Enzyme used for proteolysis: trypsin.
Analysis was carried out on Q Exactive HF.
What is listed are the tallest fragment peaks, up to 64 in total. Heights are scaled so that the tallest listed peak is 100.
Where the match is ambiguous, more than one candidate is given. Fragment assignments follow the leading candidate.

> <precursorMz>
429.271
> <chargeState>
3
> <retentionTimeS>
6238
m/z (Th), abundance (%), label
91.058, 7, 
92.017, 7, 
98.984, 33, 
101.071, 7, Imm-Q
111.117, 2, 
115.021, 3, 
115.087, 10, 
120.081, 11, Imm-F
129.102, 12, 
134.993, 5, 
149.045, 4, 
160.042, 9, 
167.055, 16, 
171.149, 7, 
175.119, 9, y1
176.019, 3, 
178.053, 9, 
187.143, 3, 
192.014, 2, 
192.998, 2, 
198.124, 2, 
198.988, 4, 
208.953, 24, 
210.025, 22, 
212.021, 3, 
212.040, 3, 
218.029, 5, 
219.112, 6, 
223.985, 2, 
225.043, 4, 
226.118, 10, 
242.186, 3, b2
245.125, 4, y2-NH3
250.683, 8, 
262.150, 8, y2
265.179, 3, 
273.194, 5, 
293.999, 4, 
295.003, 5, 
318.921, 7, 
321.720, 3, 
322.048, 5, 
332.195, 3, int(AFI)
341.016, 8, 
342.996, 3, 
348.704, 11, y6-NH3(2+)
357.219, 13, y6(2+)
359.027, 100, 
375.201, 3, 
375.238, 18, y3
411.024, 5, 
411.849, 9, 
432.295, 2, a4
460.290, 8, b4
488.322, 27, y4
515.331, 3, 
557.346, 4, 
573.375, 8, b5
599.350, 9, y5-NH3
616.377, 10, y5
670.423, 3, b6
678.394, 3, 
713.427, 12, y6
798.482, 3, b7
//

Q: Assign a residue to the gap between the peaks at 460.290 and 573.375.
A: Observed 113.085, residue mass 113.084, matched to leucine or isoleucine (L/I).

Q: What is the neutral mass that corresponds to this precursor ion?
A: A neutral mass of 1284.791 Da follows from (m/z − 1.00728) × 3.

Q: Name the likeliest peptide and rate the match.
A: LKAFIPQLLSR
Confidence in the match: very high, 99%
Other possibilities: none in contention

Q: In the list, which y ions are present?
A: y1, y2, y3, y4, y5 and y6.

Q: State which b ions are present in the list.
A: b2, b4, b5, b6 and b7.

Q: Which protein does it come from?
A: Insulin-degrading enzyme (IDE, P14735), residues 712 to 722.

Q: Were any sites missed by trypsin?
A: It contains 1, located after K2.